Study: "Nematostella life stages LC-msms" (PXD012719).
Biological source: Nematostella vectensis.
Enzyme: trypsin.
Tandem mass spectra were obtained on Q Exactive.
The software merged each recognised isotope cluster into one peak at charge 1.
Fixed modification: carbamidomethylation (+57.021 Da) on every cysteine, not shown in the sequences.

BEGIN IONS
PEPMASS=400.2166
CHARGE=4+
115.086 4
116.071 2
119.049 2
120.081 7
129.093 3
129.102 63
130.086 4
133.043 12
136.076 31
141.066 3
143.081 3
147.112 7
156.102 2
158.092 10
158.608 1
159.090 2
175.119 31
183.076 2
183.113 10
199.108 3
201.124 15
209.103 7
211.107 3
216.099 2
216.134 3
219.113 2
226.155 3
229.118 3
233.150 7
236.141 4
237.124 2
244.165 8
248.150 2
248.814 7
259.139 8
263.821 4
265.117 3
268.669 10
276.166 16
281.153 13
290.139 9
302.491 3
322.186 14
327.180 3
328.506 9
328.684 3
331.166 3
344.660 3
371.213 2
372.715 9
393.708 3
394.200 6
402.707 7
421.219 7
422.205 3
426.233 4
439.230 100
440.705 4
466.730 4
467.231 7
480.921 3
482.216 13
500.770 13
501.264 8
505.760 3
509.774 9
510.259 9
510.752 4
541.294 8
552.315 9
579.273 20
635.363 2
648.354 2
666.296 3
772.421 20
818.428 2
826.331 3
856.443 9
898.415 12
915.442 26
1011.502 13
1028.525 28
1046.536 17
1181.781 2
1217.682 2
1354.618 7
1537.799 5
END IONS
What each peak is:
- immonium Y, 136.076
- y1-17, 158.092
- y1, 175.119
- a2, 201.124
- b2-18, 211.107
- SQ internal, 216.099
- SK internal, 216.134
- b2, 229.118
- YT-28 internal, 237.124
- y2-17, 259.139
- YT internal, 265.117
- y2, 276.166
- b7-18(2+), 394.200
- y3-18, 421.219
- y3-17, 422.205
- b4-18, 426.233
- y3, 439.230
- b8(2+), 467.231
- y8-17(2+), 500.770
- y4, 552.315
- b8-18, 915.442
- b9-18, 1028.525
- b9, 1046.536
Possible sequences:
1. EVSKHHSQLIYTR - 99%
PTMs: none
Chemical formula: C70H112N22O21
Theoretical neutral mass: 1596.8372 Da
Mass error: +0.0 ppm
Explained intensity: 45%
Bonds covered: 6 of 12
Taxon: Nematostella vectensis
Neutral mass: 1596.837 Da
Order taken from the database: E1-V2, S3-Q8